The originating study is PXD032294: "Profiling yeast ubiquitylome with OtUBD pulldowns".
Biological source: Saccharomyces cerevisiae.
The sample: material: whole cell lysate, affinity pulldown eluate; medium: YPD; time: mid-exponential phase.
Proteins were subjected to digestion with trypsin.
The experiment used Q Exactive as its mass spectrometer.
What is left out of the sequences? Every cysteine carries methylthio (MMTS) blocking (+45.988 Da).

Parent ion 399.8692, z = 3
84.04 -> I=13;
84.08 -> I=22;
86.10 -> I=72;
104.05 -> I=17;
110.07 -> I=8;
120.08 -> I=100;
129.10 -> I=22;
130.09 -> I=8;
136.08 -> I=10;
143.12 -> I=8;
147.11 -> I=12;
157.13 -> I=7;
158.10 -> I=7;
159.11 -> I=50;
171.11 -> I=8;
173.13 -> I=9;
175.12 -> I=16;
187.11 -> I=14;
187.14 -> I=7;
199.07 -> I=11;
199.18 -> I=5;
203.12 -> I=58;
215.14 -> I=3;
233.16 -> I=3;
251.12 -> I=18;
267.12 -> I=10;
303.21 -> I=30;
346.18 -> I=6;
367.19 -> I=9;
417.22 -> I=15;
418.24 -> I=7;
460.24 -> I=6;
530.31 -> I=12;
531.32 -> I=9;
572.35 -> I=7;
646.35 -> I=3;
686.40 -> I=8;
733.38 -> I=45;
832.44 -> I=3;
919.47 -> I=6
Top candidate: FMSVSDLDKR
Est. probability: 0.99
Modified residues: none; Mass error: -0.2 ppm; Matched intensity: 64%; Bonds covered: 8 of 9; Protein's organism: Saccharomyces cerevisiae; Precursor neutral mass: 1196.586 Da; Residues whose order the peaks leave open: F1-M2
Matched peaks: {"84.08": "Imm-K-17", "86.10": "Imm-L/I", "104.05": "Imm-M", "120.08": "Imm-F", "158.10": "y1-17", "159.11": "int. SV-28", "175.12": "y1", "187.11": "int. SV", "251.12": "a2", "303.21": "y2", "367.19": "y6^2+", "418.24": "y3", "460.24": "y8^2+", "531.32": "y4", "646.35": "y5", "733.38": "y6", "832.44": "y7", "919.47": "y8"}